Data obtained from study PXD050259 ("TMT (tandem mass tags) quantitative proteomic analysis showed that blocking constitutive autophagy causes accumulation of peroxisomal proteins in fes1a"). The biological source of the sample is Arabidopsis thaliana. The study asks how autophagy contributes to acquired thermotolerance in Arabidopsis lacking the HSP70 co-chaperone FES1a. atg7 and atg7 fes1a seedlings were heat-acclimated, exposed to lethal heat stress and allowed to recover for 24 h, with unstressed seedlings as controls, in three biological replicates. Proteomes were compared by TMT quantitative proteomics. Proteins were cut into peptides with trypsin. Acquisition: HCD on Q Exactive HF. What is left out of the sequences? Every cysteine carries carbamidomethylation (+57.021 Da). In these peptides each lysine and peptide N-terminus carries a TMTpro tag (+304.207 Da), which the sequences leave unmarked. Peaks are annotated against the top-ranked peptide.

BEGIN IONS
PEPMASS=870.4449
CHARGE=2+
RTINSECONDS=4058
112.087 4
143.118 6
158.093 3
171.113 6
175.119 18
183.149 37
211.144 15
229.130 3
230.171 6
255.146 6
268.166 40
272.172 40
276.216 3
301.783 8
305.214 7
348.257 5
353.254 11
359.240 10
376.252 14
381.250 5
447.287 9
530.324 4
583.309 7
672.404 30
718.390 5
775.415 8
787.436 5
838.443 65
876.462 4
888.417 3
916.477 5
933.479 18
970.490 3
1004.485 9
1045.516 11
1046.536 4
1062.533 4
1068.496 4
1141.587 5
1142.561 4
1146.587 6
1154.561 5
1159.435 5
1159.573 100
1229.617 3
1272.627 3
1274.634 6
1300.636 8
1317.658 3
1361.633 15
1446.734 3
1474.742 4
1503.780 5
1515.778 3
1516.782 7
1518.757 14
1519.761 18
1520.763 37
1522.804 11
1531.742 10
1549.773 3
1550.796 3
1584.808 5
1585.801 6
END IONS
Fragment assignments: y1 +R 175.119 | y3 +LA 359.240 | y6 +LAE 672.404 | y7 +D 787.436 | y8 +E 916.477 | y9 +E 1045.516 | b1 +A 376.252 | b2 +A 447.287 | y1-NH3 158.093 | y2-NH3 229.130 | y12-CH4SO 1300.636 | b3-CH4SO 530.324 | b7-CH4SO 1004.485 | b10-CH4SO 1317.658 | a1 348.257 | parent-CH4SO^2 838.443 | Imm-R-NH3 112.087 | tag ion 305.214
Leading candidate: AAM(+15.99)TEEDLAELAR
Est. probability: 99%
Mods: oxidation on M3
Theoretical neutral mass: 1738.8732 Da
Share of listed intensity explained: 29%
Bonds covered: 8 of 12
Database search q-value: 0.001
Observed mass: 1738.875 Da